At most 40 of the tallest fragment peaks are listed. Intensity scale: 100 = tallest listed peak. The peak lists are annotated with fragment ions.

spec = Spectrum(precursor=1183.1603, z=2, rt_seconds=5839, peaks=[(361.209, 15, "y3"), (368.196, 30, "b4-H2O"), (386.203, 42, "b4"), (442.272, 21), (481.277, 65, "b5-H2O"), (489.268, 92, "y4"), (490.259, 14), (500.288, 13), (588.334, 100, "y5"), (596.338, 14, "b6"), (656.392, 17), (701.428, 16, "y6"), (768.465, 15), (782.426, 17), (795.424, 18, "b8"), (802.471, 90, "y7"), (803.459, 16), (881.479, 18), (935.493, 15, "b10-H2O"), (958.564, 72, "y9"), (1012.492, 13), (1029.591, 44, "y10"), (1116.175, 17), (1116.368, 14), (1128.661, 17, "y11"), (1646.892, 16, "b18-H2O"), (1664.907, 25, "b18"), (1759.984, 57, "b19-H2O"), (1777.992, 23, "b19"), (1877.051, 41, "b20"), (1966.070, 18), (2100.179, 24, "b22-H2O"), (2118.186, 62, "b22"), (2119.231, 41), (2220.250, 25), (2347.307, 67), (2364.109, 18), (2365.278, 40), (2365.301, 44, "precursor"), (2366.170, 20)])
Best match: NAISLPAQSAGNLVAGVTIVQLTQ
Certainty: confident
Mods: none
Molecular formula: C103H177N29O34
Calculated mass: 2364.3013 Da
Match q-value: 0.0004
Source protein: Virion protein (A0A6M4B7P5)
Position in protein: 188-211
Measured neutral mass: 2364.306 Da
Order taken from the database: N1-S4, L5-P6, A7-Q8, S9-L13, G16-V17, T23-Q24

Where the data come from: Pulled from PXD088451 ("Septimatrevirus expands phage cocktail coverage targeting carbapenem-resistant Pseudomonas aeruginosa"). Protease: trypsin. Recorded on timsTOF HT.